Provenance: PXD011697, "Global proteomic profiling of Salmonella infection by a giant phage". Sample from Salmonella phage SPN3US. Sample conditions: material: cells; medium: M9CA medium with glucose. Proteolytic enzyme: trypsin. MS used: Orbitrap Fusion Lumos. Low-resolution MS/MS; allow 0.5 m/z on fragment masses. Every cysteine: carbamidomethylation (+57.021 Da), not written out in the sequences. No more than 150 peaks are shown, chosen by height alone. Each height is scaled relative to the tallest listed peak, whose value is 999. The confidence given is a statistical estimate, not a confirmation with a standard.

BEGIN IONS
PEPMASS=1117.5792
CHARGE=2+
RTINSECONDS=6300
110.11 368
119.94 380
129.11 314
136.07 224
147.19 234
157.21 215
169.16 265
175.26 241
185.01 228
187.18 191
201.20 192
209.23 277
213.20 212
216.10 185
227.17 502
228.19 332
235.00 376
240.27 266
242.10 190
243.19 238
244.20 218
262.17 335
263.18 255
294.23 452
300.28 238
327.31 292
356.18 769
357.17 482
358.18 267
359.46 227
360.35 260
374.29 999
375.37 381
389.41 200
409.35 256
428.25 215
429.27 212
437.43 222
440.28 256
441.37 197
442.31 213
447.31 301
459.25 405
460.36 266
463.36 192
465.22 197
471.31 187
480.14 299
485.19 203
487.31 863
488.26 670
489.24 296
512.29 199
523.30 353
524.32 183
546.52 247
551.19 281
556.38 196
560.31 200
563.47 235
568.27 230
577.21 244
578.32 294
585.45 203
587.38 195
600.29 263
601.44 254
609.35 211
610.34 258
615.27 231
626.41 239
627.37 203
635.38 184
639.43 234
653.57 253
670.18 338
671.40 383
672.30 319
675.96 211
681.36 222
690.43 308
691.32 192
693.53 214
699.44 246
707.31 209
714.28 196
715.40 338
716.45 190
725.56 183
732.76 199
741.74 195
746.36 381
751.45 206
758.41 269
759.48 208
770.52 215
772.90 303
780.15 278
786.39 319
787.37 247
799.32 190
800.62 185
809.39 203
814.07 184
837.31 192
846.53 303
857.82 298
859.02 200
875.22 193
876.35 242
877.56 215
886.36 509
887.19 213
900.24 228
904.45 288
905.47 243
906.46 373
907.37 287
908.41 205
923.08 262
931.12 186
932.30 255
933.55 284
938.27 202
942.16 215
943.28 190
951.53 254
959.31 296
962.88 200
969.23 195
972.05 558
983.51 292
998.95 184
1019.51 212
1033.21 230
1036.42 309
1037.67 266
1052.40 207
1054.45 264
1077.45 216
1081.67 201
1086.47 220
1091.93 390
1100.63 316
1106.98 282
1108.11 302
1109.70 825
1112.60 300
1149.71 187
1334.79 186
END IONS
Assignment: [+26.0157]-ISFLIDADGKIEHVFNDFK (prob. 0.90)
Mods: an acetaldehyde adduct on the N-terminus; Matched intensity: 16%; Backbone bonds with an ion: 10 of 18; Observed mass: 2233.144 Da
Interpreted peaks:
110.11  immonium H
129.11  y1-H2O
147.19  y1
209.23  b2-H2O
227.17  b2
294.23  y2
356.18  b3-H2O
374.29  b3
409.35  y3
487.31  b4
523.30  y4
715.40  b6
716.45  b6 iso1
786.39  b7
906.46  y7
931.12  y16(2+)